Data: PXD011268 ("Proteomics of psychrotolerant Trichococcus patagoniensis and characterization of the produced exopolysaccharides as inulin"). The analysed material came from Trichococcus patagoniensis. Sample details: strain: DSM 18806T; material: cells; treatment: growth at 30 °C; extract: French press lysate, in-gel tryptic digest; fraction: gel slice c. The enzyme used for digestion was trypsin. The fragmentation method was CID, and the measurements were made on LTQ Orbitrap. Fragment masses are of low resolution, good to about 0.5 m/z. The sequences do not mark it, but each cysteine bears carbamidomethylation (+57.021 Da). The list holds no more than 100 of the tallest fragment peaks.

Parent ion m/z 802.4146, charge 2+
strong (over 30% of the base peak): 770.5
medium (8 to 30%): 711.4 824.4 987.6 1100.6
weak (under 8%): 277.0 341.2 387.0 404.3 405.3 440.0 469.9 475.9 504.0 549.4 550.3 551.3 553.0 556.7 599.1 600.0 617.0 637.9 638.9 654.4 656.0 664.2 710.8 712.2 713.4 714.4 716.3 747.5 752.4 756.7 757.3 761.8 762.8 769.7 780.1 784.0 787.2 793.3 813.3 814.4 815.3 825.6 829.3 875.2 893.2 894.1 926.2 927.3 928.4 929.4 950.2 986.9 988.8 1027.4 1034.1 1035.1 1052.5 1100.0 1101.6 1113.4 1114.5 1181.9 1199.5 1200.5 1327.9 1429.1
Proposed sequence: M[Oxidation]EQVLYLGSYTKR
Match confidence: 0.99
Modified residues: oxidation on M1; Theoretical neutral mass: 1602.8076 Da; Precursor mass error: +4.4 ppm; Matched intensity: 34%; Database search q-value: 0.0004; Taxon: Trichococcus patagoniensis; Precursor neutral mass: 1602.815 Da; Residues the ladder does not order: M1-E2, S9-R13
Matched peaks:
y8	987.6
y9	1100.6
y6	711.4
y7	824.4
b4	504.0
y10	1199.5
b3	405.3
b7	893.2
b5	617.0
prec-H2O++	793.3
y11++	664.2
b6	780.1
y9 M+1	1101.6
y5	654.4
y4-H2O	549.4
b7 M+1	894.1